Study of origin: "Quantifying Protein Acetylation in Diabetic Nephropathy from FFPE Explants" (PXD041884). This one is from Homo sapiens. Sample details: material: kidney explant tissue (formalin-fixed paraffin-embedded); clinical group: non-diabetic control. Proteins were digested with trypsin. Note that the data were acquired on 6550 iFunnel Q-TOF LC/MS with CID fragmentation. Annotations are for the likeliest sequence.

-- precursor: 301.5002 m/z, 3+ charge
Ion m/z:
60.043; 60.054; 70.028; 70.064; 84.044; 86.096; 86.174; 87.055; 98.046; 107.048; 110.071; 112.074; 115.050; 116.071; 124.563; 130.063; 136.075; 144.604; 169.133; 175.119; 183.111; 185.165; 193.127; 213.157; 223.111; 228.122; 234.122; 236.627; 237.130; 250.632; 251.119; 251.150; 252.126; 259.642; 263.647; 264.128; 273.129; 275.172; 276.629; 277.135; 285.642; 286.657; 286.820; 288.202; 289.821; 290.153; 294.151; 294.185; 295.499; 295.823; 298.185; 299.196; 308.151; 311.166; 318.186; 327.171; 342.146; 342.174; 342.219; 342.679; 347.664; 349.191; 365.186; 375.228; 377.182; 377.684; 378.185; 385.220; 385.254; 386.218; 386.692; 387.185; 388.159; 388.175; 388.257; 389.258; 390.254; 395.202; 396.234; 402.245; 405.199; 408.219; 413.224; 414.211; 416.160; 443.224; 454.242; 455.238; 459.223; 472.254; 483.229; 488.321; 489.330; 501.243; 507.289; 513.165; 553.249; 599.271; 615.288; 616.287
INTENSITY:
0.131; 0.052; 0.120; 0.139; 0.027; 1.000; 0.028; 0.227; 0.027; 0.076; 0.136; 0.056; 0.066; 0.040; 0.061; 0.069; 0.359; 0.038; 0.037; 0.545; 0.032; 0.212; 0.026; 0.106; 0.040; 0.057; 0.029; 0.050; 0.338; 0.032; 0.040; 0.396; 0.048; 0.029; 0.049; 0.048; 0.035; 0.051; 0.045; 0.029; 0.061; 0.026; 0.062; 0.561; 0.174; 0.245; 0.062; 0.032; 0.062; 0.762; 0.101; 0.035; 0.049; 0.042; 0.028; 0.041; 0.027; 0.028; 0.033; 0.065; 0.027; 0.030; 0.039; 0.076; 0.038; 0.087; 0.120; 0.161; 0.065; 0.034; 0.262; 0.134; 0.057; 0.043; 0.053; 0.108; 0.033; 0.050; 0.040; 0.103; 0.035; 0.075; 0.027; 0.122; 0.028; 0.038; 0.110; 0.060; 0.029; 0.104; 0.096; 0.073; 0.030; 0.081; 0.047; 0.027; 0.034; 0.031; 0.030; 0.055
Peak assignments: y1 +R = 175.119; y2 +I = 288.202; y2²⁺ = 144.604; y3 +N = 402.245; y6²⁺ +HYS = 395.202; b2 +LH = 251.150; b3 +Y = 414.211; b4 +S = 501.243; b5 +N = 615.288; b5²⁺ = 308.151; y3-NH3 = 385.220; y4-NH3 = 472.254; y4-NH3²⁺ = 236.627; y6-NH3²⁺ = 386.692; b4-H2O = 483.229; a3 = 386.218; precursor-H2O³⁺ = 295.499; precursor-NH3³⁺ = 295.823; int. HYS = 388.159; Imm-S = 60.043; Imm-L/I = 86.096; Imm-N = 87.055; Imm-H = 110.071; Imm-Y = 136.075
Hits:
  LHYSNIR (confidence 98%)
Modifications: none; Formula: C40H63N13O11; Calculated monoisotopic mass: 901.4770 Da; Explained intensity: 54%; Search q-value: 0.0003; From protein: Glutathione S-transferase A2 (GSTA2, P09210); Position in protein: 7-13; Protein's organism: Homo sapiens